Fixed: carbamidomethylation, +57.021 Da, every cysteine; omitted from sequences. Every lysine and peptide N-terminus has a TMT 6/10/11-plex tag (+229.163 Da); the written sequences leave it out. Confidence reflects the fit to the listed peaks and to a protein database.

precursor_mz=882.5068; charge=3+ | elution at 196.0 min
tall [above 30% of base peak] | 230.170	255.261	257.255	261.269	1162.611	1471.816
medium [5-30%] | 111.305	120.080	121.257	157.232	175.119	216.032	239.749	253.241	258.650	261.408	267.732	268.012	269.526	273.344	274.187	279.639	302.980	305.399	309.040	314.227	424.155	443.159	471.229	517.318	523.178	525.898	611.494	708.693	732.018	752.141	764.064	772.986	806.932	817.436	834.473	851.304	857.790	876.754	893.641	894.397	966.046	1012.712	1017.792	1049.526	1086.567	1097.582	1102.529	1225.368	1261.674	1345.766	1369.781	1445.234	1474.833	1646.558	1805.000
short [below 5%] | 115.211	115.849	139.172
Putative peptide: LSSWNKPIVIGEEFAIEVR (90%)
Modified residues: only the fixed ones
Calculated mass: 2644.4994 Da
Precursor mass error: -0.3 ppm
Matched intensity: 30%
Protein: Galectin (AM593_04087, A0A3L5TSU7)
Taxon: Mytilus galloprovincialis
Stretches of unproven order: L1-S3, W4-N5, P7-I8, G11-E17
Fragment assignments: immonium F (120.080) | y1 (175.119) | cleaved tag (230.170) | y2 (274.187) | b3 (517.318) | b5 (817.436) | y9 (1049.526) | y10 (1162.611) | y11 (1261.674) | y13 (1471.816)

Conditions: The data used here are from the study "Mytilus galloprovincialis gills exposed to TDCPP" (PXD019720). Taxonomy: Mytilus galloprovincialis. Sample conditions: run type: fraction series; material: gills; mixed conditions: control, solvent control (acetone) and TDCPP 10 µg/L at 7 and 28 days; extract: high pH reversed-phase peptide fraction; fraction: fraction 7. The proteins had been digested by trypsin. Instrument: LTQ Orbitrap Elite.